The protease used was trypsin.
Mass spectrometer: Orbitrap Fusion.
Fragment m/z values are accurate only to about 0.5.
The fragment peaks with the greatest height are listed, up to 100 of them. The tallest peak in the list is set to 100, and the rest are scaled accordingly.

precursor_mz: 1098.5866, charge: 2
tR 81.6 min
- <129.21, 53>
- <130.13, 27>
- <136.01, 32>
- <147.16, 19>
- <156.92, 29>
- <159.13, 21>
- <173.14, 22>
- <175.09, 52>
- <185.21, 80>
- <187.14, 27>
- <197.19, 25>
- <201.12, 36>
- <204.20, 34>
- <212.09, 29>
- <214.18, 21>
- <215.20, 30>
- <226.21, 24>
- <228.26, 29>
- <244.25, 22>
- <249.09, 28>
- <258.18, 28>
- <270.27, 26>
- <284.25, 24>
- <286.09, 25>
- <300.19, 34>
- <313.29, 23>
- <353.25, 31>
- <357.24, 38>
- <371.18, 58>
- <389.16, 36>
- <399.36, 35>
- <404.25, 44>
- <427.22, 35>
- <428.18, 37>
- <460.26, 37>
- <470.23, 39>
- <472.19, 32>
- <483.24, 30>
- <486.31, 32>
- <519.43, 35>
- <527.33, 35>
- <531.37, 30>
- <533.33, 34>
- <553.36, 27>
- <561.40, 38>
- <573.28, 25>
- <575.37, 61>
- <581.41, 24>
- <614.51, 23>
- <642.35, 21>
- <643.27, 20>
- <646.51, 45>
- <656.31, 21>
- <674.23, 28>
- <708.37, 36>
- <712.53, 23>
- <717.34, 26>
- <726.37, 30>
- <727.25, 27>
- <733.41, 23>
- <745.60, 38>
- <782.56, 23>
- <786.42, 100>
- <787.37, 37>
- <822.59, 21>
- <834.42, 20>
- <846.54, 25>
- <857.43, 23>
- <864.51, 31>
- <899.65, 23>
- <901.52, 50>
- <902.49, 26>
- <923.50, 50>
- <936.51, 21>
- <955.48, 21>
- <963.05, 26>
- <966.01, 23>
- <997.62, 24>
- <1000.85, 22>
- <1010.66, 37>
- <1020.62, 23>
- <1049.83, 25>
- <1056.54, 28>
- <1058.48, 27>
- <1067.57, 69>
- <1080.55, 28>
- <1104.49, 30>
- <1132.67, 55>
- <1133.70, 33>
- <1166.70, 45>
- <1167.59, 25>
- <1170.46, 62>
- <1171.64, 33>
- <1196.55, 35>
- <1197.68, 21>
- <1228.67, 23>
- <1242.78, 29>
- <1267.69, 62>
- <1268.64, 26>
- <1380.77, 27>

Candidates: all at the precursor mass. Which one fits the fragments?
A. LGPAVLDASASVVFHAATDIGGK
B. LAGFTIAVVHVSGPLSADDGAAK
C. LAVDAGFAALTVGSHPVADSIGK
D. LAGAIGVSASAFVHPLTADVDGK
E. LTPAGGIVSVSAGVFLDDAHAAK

Which one? C, LAVDAGFAALTVGSHPVADSIGK. b and y ions with a match: 2 for A, 5 for B, 20 for C, 7 for D and 3 for E.

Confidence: 0.99
Ion assignments:
| m/z | ion |
|---|---|
| 786.42 | y8 |
| 185.21 | b2 |
| 1067.57 | y11 |
| 1267.69 | y13 |
| 129.21 | y1-18 |
| 901.52 | a10 |
| 923.50 | y9 |
| 1166.70 | y12 |
| 404.25 | y4 |
| 470.23 | b5 |
| 1010.66 | y10 |
| 787.37 | y8 iso1 |
| 519.43 | y5 |
| 399.36 | b4 |
| 527.33 | b6 |
| 204.20 | y2 |
| 726.37 | y15^2+ |
| 674.23 | b7 |
| 187.14 | y2-17 |
| 1380.77 | y14 |
| 1268.64 | y13 iso1 |
| 717.34 | a8 or y15-18^2+ |
| 1167.59 | y12 iso1 |
| 573.28 | y6-17 |
| 284.25 | b3 |
| 899.65 | y19^2+ |
| 656.31 | b7-18 |
| 147.16 | y1 |